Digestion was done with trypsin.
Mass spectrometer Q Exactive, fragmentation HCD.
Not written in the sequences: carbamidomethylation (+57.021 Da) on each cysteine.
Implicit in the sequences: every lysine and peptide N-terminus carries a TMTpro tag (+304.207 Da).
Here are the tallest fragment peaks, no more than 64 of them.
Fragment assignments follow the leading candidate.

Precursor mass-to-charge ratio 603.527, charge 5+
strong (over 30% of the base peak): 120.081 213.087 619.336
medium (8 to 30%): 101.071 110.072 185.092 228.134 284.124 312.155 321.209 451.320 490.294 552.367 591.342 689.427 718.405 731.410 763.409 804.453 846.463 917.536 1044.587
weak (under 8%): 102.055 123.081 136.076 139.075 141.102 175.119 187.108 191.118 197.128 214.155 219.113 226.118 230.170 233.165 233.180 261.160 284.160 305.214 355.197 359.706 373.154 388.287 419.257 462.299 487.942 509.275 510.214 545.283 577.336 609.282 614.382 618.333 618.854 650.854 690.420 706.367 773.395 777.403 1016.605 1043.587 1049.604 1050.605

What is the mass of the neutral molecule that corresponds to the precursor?
It is 3012.599 Da, since (m/z − 1.00728) × 5 gives that value.

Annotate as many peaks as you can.
101.071 immonium Q, 102.055 immonium E, 110.072 immonium H, 120.081 immonium F, 185.092 PD-CO internal, 191.118 FA-CO internal, 197.128 VP internal, 213.087 PD internal, 219.113 FA internal, 226.118 PQ internal, 228.134 VQ internal, 233.165 IF-CO internal, 261.160 IF internal, 284.124 APD internal, 305.214 tag ion, 312.155 PDV internal, 373.154 PQM[+15.9949] internal, 419.257 b2, 451.320 y1, 462.299 a3, 490.294 b3, 509.275 y10^3, 510.214 PQM[+15.9949]H internal, 552.367 y2, 577.336 y7^2, 591.342 a4, 609.282 PQM[+15.9949]HV internal, 618.854 y8-CH4SO^2, 619.336 b4, 650.854 y8^2, 689.427 y3, 706.367 y9-NH3^2, 718.405 b5, 731.410 y10-CH4SO^2, 763.409 y10^2, 804.453 y4, 846.463 b6, 917.536 y5, 1016.605 y6

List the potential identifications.
  GGAEVQIFAPDVPQM[+15.9949]HVIDHTK [99%]

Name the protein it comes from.
Glutamine amidotransferase-like class 1 domain-containing protein 3, mitochondrial (GATD3, P0DPI2), residues 73 to 94.